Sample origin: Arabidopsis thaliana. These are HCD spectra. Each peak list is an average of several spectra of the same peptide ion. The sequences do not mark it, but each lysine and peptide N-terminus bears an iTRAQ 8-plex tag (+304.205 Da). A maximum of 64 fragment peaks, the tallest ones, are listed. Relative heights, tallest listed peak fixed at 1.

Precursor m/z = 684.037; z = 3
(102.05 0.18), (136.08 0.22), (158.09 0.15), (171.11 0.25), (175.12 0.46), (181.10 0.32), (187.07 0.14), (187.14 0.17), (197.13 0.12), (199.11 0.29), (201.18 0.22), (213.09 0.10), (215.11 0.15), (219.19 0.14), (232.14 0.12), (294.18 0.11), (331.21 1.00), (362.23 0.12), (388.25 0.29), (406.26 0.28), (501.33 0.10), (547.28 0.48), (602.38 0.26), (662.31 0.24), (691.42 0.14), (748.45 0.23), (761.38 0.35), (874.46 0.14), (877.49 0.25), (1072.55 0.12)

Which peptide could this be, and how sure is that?
TLTAGETPTIVDTDVGR (almost certain, 99%)

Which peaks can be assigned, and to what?
331.21  y3
547.28  y5
175.12  y1
761.38  y7
181.10  internal TP-H2O
199.11  internal TP
406.26  b1
602.38  b3-H2O
171.11  internal TP-CO
877.49  b6
662.31  y6
748.45  b5
102.05  immonium E
158.09  y1-NH3
691.42  b4
187.07  internal GE
874.46  y8
1072.55  y10
232.14  y2
501.33  b2-H2O

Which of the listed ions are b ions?
b1, b4, b5 and b6.

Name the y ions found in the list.
y1, y2, y3, y5, y6, y7, y8 and y10.

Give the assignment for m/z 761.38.
m/z 761.38, ion y7, the last 7 residues (VDTDVGR), charge 1+.